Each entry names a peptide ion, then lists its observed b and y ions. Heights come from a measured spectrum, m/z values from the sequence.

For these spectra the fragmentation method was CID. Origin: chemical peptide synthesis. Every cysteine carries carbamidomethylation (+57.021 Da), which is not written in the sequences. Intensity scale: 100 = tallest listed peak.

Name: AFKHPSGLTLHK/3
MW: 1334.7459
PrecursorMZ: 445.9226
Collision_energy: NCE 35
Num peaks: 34
147.113 4 y1
199.132 1 y3^2
219.113 7 b2
242.637 2 b4^2
249.655 1 y4^2
284.172 2 y2
291.163 1 b5^2
334.679 15 b6^2
334.708 15 y6^2
347.208 3 b3
363.190 3 b7^2
378.224 1 y7^2
397.256 5 y3
419.732 9 b8^2
426.751 100 y8^2
470.256 1 b9^2
484.267 20 b4
495.280 7 y9^2
498.303 8 y4
526.798 3 b10^2
559.327 41 y10^2
581.319 8 b5
595.327 37 b11^2
611.388 2 y5
632.862 8 y11^2
668.352 17 b6
668.409 17 y6
725.373 1 b7
755.441 4 y7
838.457 1 b8
852.494 5 y8
939.505 1 b9
989.553 1 y9
1052.589 1 b10

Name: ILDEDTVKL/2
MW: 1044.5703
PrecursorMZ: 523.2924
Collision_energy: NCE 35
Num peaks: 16
227.175 2 b2
230.660 1 y4^2
352.695 1 y6^2
410.208 2 y7^2
457.745 7 b8^2
460.313 19 y4
466.750 7 y8^2
471.245 7 b4
575.340 38 y5
586.272 16 b5
687.320 9 b6
704.383 51 y6
786.388 73 b7
819.409 100 y7
914.483 30 b8
932.494 98 y8

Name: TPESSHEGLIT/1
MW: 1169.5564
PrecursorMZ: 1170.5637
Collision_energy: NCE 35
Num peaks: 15
346.234 1 y3
403.255 1 y4
415.182 1 b4
502.214 1 b5
532.298 1 y5
639.273 2 b6
669.357 3 y6
756.389 1 y7
768.316 11 b7
825.337 5 b8
843.421 7 y8
938.421 43 b9
972.463 5 y9
1051.505 100 b10
1069.516 2 y10

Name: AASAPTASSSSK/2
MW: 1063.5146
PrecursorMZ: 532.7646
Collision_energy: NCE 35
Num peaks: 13
230.114 9 b3
301.151 22 b4
382.693 30 y8^2
398.203 3 b5
461.727 48 y10^2
495.241 21 y5
497.246 28 y11^2
566.278 15 y6
657.320 10 b8
764.378 100 y8
835.416 6 y9
918.416 2 b11
922.448 24 y10

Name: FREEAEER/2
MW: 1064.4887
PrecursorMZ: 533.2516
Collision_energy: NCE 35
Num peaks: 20
175.119 11 y1
281.635 1 b4^2
304.162 63 y2
304.177 63 b2
317.146 1 y5^2
317.153 1 b5^2
381.667 1 y6^2
381.674 1 b6^2
433.204 5 y3
433.219 5 b3
446.196 1 b7^2
459.717 2 y7^2
504.241 13 y4
562.262 12 b4
633.284 12 y5
633.299 12 b5
762.326 100 y6
762.342 100 b6
891.384 21 b7
918.428 1 y7

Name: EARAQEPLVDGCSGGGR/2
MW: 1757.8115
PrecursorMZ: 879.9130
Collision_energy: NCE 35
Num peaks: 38
289.162 1 y3
346.183 1 y4
357.188 2 b3
383.151 1 y8^2
428.225 1 b4
432.685 1 y9^2
433.215 2 y5
489.227 1 y10^2
555.283 1 b10^2
556.284 5 b5
593.246 2 y6
650.267 100 y7
663.809 1 b12^2
666.304 1 y13^2
685.326 21 b6
707.325 1 b13^2
735.836 1 b14^2
764.346 1 b15^2
765.294 7 y8
779.873 3 y15^2
782.379 1 b7
792.857 1 b16^2
815.392 54 y16^2
864.363 3 y9
895.463 2 b8
977.447 2 y10
994.532 6 b9
1074.500 39 y11
1109.559 80 b10
1166.580 1 b11
1203.542 4 y12
1326.611 1 b12
1331.601 1 y13
1402.638 5 y14
1413.643 1 b13
1470.664 1 b14
1527.686 1 b15
1584.707 2 b16

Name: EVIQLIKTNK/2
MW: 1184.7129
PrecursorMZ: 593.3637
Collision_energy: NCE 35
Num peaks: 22
229.118 38 b2
261.156 20 y2
342.202 13 b3
358.737 3 y6^2
362.203 47 y3
422.766 43 y7^2
463.289 10 b8^2
470.261 32 b4
479.308 100 y8^2
490.298 56 y4
520.311 21 b9^2
528.842 22 y9^2
583.345 24 b5
603.382 38 y5
696.429 23 b6
716.466 39 y6
824.524 3 b7
844.525 48 y7
925.572 24 b8
957.609 43 y8
1039.615 12 b9
1056.678 6 y9

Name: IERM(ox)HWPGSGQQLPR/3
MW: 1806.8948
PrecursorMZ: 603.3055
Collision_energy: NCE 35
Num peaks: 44
175.119 1 y1
193.132 1 y3^2
200.121 1 b3^2
243.134 1 b2
257.161 1 y4^2
272.172 7 y2
273.639 1 b4^2
321.190 1 y5^2
342.168 5 b5^2
385.256 5 y3
393.217 1 y7^2
399.235 2 b3
421.728 17 y8^2
435.208 82 b6^2
470.254 78 y9^2
483.734 9 b7^2
512.245 5 b8^2
513.314 7 y4
546.270 9 b4
555.761 6 b9^2
563.294 31 y10^2
584.272 10 b10^2
631.823 2 y11^2
641.373 4 y5
648.301 4 b11^2
683.329 39 b5
698.394 9 y6
705.341 1 y12^2
712.330 5 b12^2
768.872 7 b13^2
783.391 4 y13^2
785.426 10 y7
817.399 3 b14^2
842.448 17 y8
847.913 1 y14^2
869.409 48 b6
939.501 100 y9
966.461 1 b7
1023.483 1 b8
1110.515 1 b9
1125.580 2 y10
1167.536 1 b10
1262.639 1 y11
1565.775 1 y13

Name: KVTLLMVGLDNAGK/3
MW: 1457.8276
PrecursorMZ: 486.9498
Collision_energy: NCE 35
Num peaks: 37
138.089 1 y3^2
147.113 1 y1
165.113 1 b3^2
195.111 1 y4^2
204.134 1 y2
221.655 1 b4^2
228.171 1 b2
275.171 1 y3
278.197 1 b5^2
309.166 3 y6^2
329.218 1 b3
337.677 9 y7^2
343.717 3 b6^2
387.211 17 y8^2
389.214 2 y4
393.251 21 b7^2
421.762 11 b8^2
442.302 3 b4
452.731 5 y9^2
478.304 14 b9^2
504.241 13 y5
509.273 1 y10^2
535.818 2 b10^2
555.386 7 b5
565.816 1 y11^2
592.839 1 b11^2
617.325 100 y6
628.358 3 b12^2
656.868 1 b13^2
665.874 1 y13^2
674.347 29 y7
686.427 19 b6
773.415 3 y8
785.495 5 b7
842.517 2 b8
904.456 1 y9
955.601 1 b9

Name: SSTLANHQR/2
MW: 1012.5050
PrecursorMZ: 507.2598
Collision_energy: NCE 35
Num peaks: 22
175.071 14 b2
175.119 14 y1
276.119 9 b3
277.643 2 y4^2
303.178 28 y2
313.162 8 y5^2
356.175 1 b7^2
369.704 26 y6^2
389.203 8 b4
420.204 49 b8^2
420.228 49 y7^2
440.236 29 y3
460.240 8 b5
463.744 16 y8^2
554.279 62 y4
574.283 2 b6
625.316 100 y5
711.342 17 b7
738.401 32 y6
839.401 23 b8
839.448 23 y7
926.480 1 y8

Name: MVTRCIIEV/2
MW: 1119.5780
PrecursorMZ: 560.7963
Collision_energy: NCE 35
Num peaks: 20
231.116 2 b2
247.129 8 y2
332.164 1 b3
360.213 4 y3
381.193 1 b6^2
395.218 2 y6^2
437.736 7 b7^2
445.742 5 y7^2
473.297 2 y4
488.265 18 b4
495.276 4 y8^2
502.257 100 b8^2
633.328 1 y5
648.296 1 b5
761.380 9 b6
789.429 1 y6
874.464 35 b7
890.476 6 y7
989.545 1 y8
1003.506 6 b8